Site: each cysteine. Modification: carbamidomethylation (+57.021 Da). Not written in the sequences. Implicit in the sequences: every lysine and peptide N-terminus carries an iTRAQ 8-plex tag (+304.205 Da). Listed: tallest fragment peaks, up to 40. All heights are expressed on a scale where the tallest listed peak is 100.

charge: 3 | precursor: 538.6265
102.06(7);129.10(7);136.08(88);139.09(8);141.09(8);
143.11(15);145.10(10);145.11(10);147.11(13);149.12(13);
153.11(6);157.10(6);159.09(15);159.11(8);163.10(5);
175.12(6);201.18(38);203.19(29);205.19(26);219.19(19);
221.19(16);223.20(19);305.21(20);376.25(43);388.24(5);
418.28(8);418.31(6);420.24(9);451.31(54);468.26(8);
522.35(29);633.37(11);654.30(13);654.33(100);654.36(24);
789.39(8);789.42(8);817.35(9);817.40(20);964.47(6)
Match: AYDYFQAK
Certainty: secure
Calculated monoisotopic mass: 1612.8711 Da
Backbone bonds with an ion: 6 of 7
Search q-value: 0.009
Protein match: PDZ domain-containing protein (PDZK1, A0ABI7ZKX1)
Location: 532-539
Order not shown by the fragments: Y2-D3
Fragment annotation: 451.31 -> y1; 522.35 -> y2; 376.25 -> b1; 654.33 -> b3; 817.40 -> b4; 964.47 -> b5; 633.37 -> y3-NH3; 136.08 -> Imm-Y; 305.21 -> whole tag

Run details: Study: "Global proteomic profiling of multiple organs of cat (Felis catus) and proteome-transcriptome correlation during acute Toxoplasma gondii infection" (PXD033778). Source species: Felis catus. Sample conditions: time: 7 days post-infection. Cleaved with trypsin. The instrument in this experiment was TripleTOF 5600.